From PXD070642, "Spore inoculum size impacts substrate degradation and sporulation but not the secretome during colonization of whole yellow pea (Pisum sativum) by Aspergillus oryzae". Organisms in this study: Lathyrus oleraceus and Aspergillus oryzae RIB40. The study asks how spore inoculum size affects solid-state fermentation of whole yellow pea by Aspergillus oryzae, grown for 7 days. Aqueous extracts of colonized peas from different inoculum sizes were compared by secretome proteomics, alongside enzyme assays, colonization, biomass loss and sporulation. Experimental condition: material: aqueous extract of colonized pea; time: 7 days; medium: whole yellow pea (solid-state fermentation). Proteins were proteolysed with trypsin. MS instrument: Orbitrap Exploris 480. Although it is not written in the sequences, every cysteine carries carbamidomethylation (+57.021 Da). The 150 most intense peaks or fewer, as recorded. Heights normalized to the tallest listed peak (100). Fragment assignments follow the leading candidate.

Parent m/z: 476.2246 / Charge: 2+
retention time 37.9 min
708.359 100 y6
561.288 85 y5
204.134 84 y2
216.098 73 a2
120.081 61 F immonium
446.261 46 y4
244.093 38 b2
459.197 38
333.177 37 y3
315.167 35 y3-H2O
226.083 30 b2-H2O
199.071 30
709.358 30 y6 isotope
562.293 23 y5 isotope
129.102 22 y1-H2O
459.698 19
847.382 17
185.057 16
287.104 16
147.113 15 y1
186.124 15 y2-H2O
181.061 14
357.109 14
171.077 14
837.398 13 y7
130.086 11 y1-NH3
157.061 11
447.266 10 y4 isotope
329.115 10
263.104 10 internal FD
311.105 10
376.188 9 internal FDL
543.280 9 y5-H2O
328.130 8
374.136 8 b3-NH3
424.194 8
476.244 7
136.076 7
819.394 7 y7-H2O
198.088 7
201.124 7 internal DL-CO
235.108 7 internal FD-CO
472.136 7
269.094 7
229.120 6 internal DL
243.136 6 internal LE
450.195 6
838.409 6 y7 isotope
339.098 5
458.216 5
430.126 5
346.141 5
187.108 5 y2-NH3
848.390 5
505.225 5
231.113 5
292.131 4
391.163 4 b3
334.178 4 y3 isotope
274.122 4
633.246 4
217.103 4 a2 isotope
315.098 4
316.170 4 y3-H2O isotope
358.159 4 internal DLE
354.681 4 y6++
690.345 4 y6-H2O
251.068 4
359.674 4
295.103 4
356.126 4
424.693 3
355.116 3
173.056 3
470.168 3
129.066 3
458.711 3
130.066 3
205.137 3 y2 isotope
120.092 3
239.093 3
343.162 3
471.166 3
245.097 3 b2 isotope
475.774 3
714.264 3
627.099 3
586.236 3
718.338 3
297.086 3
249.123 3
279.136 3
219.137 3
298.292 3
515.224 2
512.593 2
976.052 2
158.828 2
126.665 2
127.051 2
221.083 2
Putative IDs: {"NEFDLEGK": "very high"}
Monoisotopic mass: 950.4345 Da; Intensity explained: 67%; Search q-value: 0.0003; Protein: Formate dehydrogenase (AO090701000046, Q2U9F8); Position in protein: 154-161; Taxon: Aspergillus oryzae; Observed mass: 950.435 Da; Residues the ladder does not order: none